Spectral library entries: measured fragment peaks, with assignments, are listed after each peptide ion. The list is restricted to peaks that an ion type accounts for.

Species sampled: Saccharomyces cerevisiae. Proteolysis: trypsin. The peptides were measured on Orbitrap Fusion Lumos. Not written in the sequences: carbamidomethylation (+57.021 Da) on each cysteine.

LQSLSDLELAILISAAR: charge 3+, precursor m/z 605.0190
157.133|0.029 <internal LA-28>
175.119|0.056 <y1>
185.128|0.027 <internal LA>
199.180|0.080 <internal IL-28>
201.123|0.032 <internal SL>
225.123|0.042 <b2-17>
227.175|0.049 <internal IL>
242.150|0.135 <b2>
243.134|0.026 <internal LE>
246.156|0.052 <y2>
298.212|0.033 <internal LAI>
317.193|0.168 <y3>
329.182|0.032 <b3>
403.182|0.022 <internal SLSD>
404.225|0.518 <y4>
517.309|1.000 <y5>
627.298|0.058 <b6-17>
630.393|0.824 <y6>
644.325|0.083 <b6>
739.398|0.035 <b7-18>
740.383|0.056 <b7-17>
743.477|0.464 <y7>
757.408|0.052 <b7>
814.514|0.317 <y8>
868.440|0.111 <b8-18>
886.451|0.358 <b8>
927.598|0.095 <y9>
981.523|0.031 <b9-18>
999.535|0.095 <b9>
1052.561|0.093 <b10-18>
1056.640|0.036 <y10>
1070.572|0.241 <b10>
1183.655|0.075 <b11>
Probability correct: 99%

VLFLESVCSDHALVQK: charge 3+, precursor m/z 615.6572
185.165|1.000 <a2>
213.160|0.610 <b2>
215.139|0.058 <internal LE-28>
233.165|0.515 <internal LF-28>
243.134|0.095 <internal LE>
257.161|0.114 <y2-18>
258.145|0.152 <y2-17>
261.160|0.350 <internal LF>
275.171|0.166 <y2>
312.155|0.049 <internal LES-18>
330.166|0.058 <internal LES>
360.228|0.195 <b3>
374.240|0.186 <y3>
390.202|0.086 <internal FLE>
477.235|0.055 <internal FLES>
487.324|0.107 <y4>
529.258|0.189 <y9(2+)>
558.361|0.112 <y5>
578.793|0.153 <y10(2+)>
622.309|0.407 <y11(2+)>
677.825|0.281 <y12-18(2+)>
686.830|0.716 <y12(2+)>
695.419|0.132 <y6>
743.372|0.652 <y13(2+)>
807.901|0.070 <y14-18(2+)>
810.446|0.079 <y7>
816.906|0.853 <y14(2+)>
873.447|0.131 <y15(2+)>
897.479|0.259 <y8>
1057.509|0.650 <y9>
1156.577|0.131 <y10>
1243.610|0.329 <y11>
1358.640|0.166 <b12>
1372.651|0.218 <y12>
Probability correct: 99%